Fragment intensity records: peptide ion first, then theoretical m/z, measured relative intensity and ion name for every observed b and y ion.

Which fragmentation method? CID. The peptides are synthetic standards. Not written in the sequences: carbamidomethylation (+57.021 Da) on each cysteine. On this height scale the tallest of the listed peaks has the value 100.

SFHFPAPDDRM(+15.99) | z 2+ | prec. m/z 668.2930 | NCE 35
m/z 322.154 (I=2) y2
m/z 372.167 (I=27) b3
m/z 437.181 (I=10) y3
m/z 482.713 (I=4) y8++
m/z 519.235 (I=46) b4
m/z 551.243 (I=34) y9++
m/z 585.770 (I=4) b10++
m/z 616.288 (I=3) b5
m/z 624.777 (I=10) y10++
m/z 649.261 (I=10) y5
m/z 687.325 (I=4) b6
m/z 720.298 (I=3) y6
m/z 817.351 (I=100) y7
m/z 899.405 (I=11) b8
m/z 964.419 (I=21) y8
m/z 1014.432 (I=1) b9

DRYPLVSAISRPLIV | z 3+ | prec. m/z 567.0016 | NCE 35
m/z 231.170 (I=2) y2
m/z 372.706 (I=2) b6++
m/z 399.266 (I=2) y7++
m/z 416.222 (I=1) b7++
m/z 435.199 (I=1) b3
m/z 441.307 (I=17) y4
m/z 451.740 (I=8) b8++
m/z 478.300 (I=3) y9++
m/z 508.282 (I=20) b9++
m/z 527.835 (I=19) y10++
m/z 551.798 (I=8) b10++
m/z 597.408 (I=5) y5
m/z 629.849 (I=29) b11++
m/z 645.336 (I=1) b5
m/z 684.440 (I=12) y6
m/z 734.917 (I=31) b13++
m/z 744.404 (I=3) b6
m/z 791.459 (I=100) b14++
m/z 792.485 (I=23) y14++
m/z 797.524 (I=6) y7
m/z 868.561 (I=3) y8
m/z 902.473 (I=4) b8

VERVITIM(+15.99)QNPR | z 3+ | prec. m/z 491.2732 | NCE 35
m/z 175.119 (I=3) y1
m/z 193.611 (I=3) y3++
m/z 229.118 (I=4) b2
m/z 242.648 (I=3) b4++
m/z 257.640 (I=4) y4++
m/z 272.172 (I=28) y2
m/z 299.190 (I=12) b5++
m/z 331.158 (I=49) y5++
m/z 349.713 (I=10) b6++
m/z 385.219 (I=5) b3
m/z 386.215 (I=27) y3
m/z 387.700 (I=33) y6++
m/z 406.255 (I=34) b7++
m/z 438.224 (I=37) y7++
m/z 479.773 (I=38) b8++
m/z 484.288 (I=3) b4
m/z 514.273 (I=98) y4
m/z 543.802 (I=15) b9++
m/z 597.372 (I=30) b5
m/z 600.824 (I=22) b10++
m/z 622.351 (I=17) y10++
m/z 649.350 (I=3) b11++
m/z 661.309 (I=100) y5
m/z 686.872 (I=7) y11++
m/z 698.420 (I=41) b6
m/z 774.393 (I=7) y6
m/z 811.504 (I=32) b7
m/z 875.440 (I=7) y7
m/z 958.539 (I=3) b8

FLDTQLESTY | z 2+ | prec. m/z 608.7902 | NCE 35
m/z 182.081 (I=18) y1
m/z 261.160 (I=7) b2
m/z 283.129 (I=15) y2
m/z 370.161 (I=53) y3
m/z 376.187 (I=18) b3
m/z 477.234 (I=39) b4
m/z 499.203 (I=53) y4
m/z 718.377 (I=59) b6
m/z 740.346 (I=7) y6
m/z 841.394 (I=6) y7
m/z 847.420 (I=100) b7
m/z 934.452 (I=11) b8
m/z 956.421 (I=2) y8
m/z 1035.499 (I=44) b9

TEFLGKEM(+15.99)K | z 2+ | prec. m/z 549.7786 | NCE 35
m/z 231.098 (I=35) b2
m/z 276.147 (I=2) y4++
m/z 294.148 (I=20) y2
m/z 378.166 (I=46) b3
m/z 403.208 (I=9) b7++
m/z 423.191 (I=7) y3
m/z 434.733 (I=100) y7++
m/z 491.250 (I=11) b4
m/z 499.255 (I=11) y8++
m/z 608.307 (I=65) y5
m/z 676.366 (I=7) b6
m/z 721.391 (I=35) y6
m/z 805.409 (I=30) b7
m/z 868.460 (I=52) y7
m/z 952.444 (I=4) b8

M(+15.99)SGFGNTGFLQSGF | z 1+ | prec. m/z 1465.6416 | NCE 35
m/z 438.198 (I=2) y4
m/z 496.186 (I=2) b5
m/z 551.282 (I=7) y5
m/z 610.229 (I=6) b6
m/z 698.351 (I=9) y6
m/z 711.277 (I=10) b7
m/z 755.372 (I=12) y7
m/z 768.298 (I=6) b8
m/z 856.420 (I=30) y8
m/z 915.367 (I=17) b9
m/z 970.463 (I=20) y9
m/z 1027.484 (I=59) y10
m/z 1028.451 (I=52) b10
m/z 1156.509 (I=100) b11
m/z 1174.553 (I=20) y11
m/z 1231.574 (I=80) y12
m/z 1243.541 (I=47) b12
m/z 1300.563 (I=48) b13
m/z 1318.606 (I=13) y13

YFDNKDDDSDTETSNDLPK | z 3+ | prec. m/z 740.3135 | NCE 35
m/z 244.166 (I=31) y2
m/z 311.139 (I=9) b2
m/z 337.179 (I=1) y6++
m/z 357.250 (I=8) y3
m/z 387.703 (I=2) y7++
m/z 426.166 (I=4) b3
m/z 452.225 (I=2) y8++
m/z 472.277 (I=4) y4
m/z 502.748 (I=11) y9++
m/z 507.196 (I=4) b8++
m/z 540.209 (I=2) b4
m/z 550.712 (I=1) b9++
m/z 560.262 (I=3) y10++
m/z 586.320 (I=17) y5
m/z 603.778 (I=2) y11++
m/z 608.225 (I=24) b10++
m/z 658.749 (I=41) b11++
m/z 661.291 (I=4) y12++
m/z 668.304 (I=6) b5
m/z 673.352 (I=46) y6
m/z 718.805 (I=5) y13++
m/z 723.271 (I=100) b12++
m/z 773.794 (I=16) b13++
m/z 774.399 (I=93) y7
m/z 776.318 (I=13) y14++
m/z 783.331 (I=2) b6
m/z 817.310 (I=4) b14++
m/z 840.366 (I=2) y15++
m/z 874.332 (I=3) b15++
m/z 897.387 (I=4) y16++
m/z 898.358 (I=6) b7
m/z 903.442 (I=27) y8
m/z 931.845 (I=14) b16++
m/z 954.901 (I=29) y17++
m/z 988.387 (I=72) b17++
m/z 1004.490 (I=9) y9
m/z 1013.385 (I=9) b8
m/z 1028.435 (I=7) y18++
m/z 1036.914 (I=7) b18++
m/z 1100.417 (I=6) b9
m/z 1119.516 (I=4) y10
m/z 1215.444 (I=10) b10
m/z 1316.491 (I=5) b11
m/z 1445.534 (I=2) b12

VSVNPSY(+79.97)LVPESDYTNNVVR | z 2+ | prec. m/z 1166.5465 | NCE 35
m/z 702.389 (I=1) y6
m/z 827.333 (I=2) b7
m/z 865.453 (I=2) y7
m/z 940.418 (I=8) b8
m/z 966.941 (I=8) y16++
m/z 980.480 (I=2) y8
m/z 1023.962 (I=3) y17++
m/z 1039.486 (I=24) b9
m/z 1067.512 (I=3) y9
m/z 1117.012 (I=1) y19++
m/z 1136.539 (I=1) b10
m/z 1196.554 (I=1) y10
m/z 1293.607 (I=100) y11
m/z 1392.675 (I=9) y12
m/z 1505.759 (I=5) y13
m/z 1932.874 (I=2) y16

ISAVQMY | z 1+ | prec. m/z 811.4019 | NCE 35
m/z 272.160 (I=3) b3
m/z 313.122 (I=3) y2
m/z 371.229 (I=9) b4
m/z 441.180 (I=24) y3
m/z 499.287 (I=57) b5
m/z 540.249 (I=6) y4
m/z 611.286 (I=9) y5
m/z 630.328 (I=100) b6
m/z 698.318 (I=2) y6

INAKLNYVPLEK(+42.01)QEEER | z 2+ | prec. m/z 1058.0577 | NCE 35
m/z 427.266 (I=2) b4
m/z 540.350 (I=3) b5
m/z 654.393 (I=3) b6
m/z 690.305 (I=3) y5
m/z 817.457 (I=7) b7
m/z 860.411 (I=5) y6
m/z 908.976 (I=5) y14++
m/z 916.525 (I=26) b8
m/z 944.494 (I=5) y15++
m/z 989.453 (I=3) y7
m/z 1001.516 (I=2) y16++
m/z 1013.578 (I=2) b9
m/z 1199.590 (I=100) y9
m/z 1255.704 (I=2) b11
m/z 1298.659 (I=23) y10
m/z 1425.810 (I=2) b12
m/z 1461.722 (I=8) y11
m/z 1575.765 (I=16) y12
m/z 1682.911 (I=1) b14
m/z 1688.849 (I=10) y13
m/z 1811.954 (I=1) b15
m/z 1940.996 (I=1) b16

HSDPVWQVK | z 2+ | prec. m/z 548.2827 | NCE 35
m/z 225.098 (I=21) b2
m/z 246.181 (I=7) y2
m/z 340.125 (I=39) b3
m/z 361.666 (I=5) b6++
m/z 374.240 (I=4) y3
m/z 378.724 (I=1) y6++
m/z 425.696 (I=2) b7++
m/z 437.178 (I=4) b4
m/z 475.230 (I=1) b8++
m/z 536.246 (I=15) b5
m/z 560.319 (I=7) y4
m/z 659.388 (I=4) y5
m/z 722.326 (I=6) b6
m/z 756.440 (I=100) y6
m/z 850.384 (I=16) b7
m/z 871.467 (I=38) y7
m/z 949.453 (I=14) b8
m/z 958.499 (I=37) y8

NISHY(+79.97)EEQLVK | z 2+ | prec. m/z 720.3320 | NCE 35
m/z 228.134 (I=2) b2
m/z 246.181 (I=3) y2
m/z 315.166 (I=1) b3
m/z 359.265 (I=9) y3
m/z 373.208 (I=2) y6++
m/z 412.652 (I=1) b6++
m/z 452.225 (I=3) b4
m/z 477.174 (I=3) b7++
m/z 487.324 (I=8) y4
m/z 541.203 (I=14) b8++
m/z 563.252 (I=23) y8++
m/z 597.745 (I=17) b9++
m/z 606.768 (I=100) y9++
m/z 616.366 (I=7) y5
m/z 647.279 (I=4) b10++
m/z 663.310 (I=13) y10++
m/z 695.255 (I=5) b5
m/z 745.409 (I=6) y6
m/z 824.297 (I=6) b6
m/z 953.340 (I=9) b7
m/z 988.439 (I=21) y7
m/z 1081.399 (I=17) b8
m/z 1125.498 (I=10) y8
m/z 1194.483 (I=15) b9
m/z 1212.530 (I=21) y9
m/z 1293.551 (I=15) b10

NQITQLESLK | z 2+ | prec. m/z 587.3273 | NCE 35
m/z 243.109 (I=39) b2
m/z 260.197 (I=2) y2
m/z 347.229 (I=22) y3
m/z 356.193 (I=37) b3
m/z 457.241 (I=7) b4
m/z 466.277 (I=1) y8++
m/z 476.271 (I=18) y4
m/z 530.306 (I=8) y9++
m/z 698.383 (I=7) b6
m/z 717.414 (I=16) y6
m/z 818.462 (I=100) y7
m/z 827.426 (I=10) b7
m/z 914.458 (I=3) b8
m/z 931.546 (I=100) y8
m/z 1027.542 (I=4) b9